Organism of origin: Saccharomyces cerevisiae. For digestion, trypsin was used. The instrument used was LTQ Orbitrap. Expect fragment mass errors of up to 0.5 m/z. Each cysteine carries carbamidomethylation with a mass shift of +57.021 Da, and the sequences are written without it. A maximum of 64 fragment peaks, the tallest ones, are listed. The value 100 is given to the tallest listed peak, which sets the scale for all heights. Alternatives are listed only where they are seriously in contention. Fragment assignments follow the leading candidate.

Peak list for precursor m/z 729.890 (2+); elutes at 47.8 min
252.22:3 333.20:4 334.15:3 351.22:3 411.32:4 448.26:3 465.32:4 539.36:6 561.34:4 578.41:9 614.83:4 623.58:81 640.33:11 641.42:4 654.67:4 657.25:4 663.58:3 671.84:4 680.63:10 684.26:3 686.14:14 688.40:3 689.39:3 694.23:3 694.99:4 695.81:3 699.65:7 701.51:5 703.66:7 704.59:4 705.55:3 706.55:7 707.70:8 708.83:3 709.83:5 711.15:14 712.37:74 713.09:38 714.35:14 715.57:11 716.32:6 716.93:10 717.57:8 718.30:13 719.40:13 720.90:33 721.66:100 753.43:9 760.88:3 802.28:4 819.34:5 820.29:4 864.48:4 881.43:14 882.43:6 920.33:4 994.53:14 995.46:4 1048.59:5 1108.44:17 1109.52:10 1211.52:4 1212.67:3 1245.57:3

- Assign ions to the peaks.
  411.32 y(3), 539.36 y(5), 640.33 y(6), 753.43 y(7), 881.43 y(8), 994.53 y(9), 1108.44 y(10), 1245.57 y(11), 623.58 y(11)++, 680.63 y(12)++, 351.22 b(3), 578.41 b(5), 819.34 b(7), 1048.59 b(10), 1211.52 b(11), 864.48 y(8)-NH3, 333.20 b(3)-H2O, 448.26 b(4)-NH3, 561.34 b(5)-NH3, 688.40 b(6)-H2O, 689.39 b(6)-NH3, 720.90 prec-H2O++, 641.42 y(6) isotope, 882.43 y(8) isotope, 995.46 y(9) isotope, 1109.52 y(10) isotope, 1212.67 b(11) isotope

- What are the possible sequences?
  VNHNIQITGAYTK
How sure: 0.99